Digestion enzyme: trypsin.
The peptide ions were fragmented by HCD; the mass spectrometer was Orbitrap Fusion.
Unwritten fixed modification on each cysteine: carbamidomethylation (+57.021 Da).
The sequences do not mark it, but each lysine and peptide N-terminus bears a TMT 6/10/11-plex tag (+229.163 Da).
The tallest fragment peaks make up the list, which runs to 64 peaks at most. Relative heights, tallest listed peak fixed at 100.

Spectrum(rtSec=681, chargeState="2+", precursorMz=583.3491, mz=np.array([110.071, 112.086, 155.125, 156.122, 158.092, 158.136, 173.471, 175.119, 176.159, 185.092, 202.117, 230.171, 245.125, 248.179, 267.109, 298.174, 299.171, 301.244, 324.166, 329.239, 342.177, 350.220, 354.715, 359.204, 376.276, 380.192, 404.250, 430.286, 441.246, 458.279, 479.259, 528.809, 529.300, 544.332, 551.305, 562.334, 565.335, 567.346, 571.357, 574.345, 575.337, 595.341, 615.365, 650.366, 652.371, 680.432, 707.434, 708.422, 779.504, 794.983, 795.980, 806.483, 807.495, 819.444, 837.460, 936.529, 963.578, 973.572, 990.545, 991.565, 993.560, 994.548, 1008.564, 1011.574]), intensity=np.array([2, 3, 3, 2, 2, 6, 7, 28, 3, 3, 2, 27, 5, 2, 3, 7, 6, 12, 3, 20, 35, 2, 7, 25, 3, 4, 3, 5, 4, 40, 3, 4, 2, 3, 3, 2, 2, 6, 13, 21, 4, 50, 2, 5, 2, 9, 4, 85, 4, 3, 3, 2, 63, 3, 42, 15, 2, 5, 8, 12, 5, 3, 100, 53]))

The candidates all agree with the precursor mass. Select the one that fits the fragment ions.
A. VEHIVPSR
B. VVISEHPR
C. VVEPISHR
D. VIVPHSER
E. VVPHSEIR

A, peptide VEHIVPSR.

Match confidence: 98%
Explained peaks:
| m/z | ion |
|---|---|
| 175.119 | y1 |
| 359.204 | y3 |
| 571.357 | y5 |
| 837.460 | y7 |
| 329.239 | b1 |
| 458.279 | b2 |
| 595.341 | b3 |
| 708.422 | b4 |
| 354.715 | b4++ |
| 807.495 | b5 |
| 404.250 | b5++ |
| 158.092 | y1-NH3 |
| 245.125 | y2-NH3 |
| 342.177 | y3-NH3 |
| 441.246 | y4-NH3 |
| 819.444 | y7-H2O |
| 973.572 | b7-H2O |
| 301.244 | a1 |
| 430.286 | a2 |
| 567.346 | a3 |
| 680.432 | a4 |
| 574.345 | precursor-H2O++ |
| 185.092 | internal PS |
| 267.109 | internal EH |
| 350.220 | internal HIV |
| 380.192 | internal EHI |
| 479.259 | internal EHIV |
| 110.071 | H immonium |
| 112.086 | R-NH3 immonium |
| 230.171 | whole tag |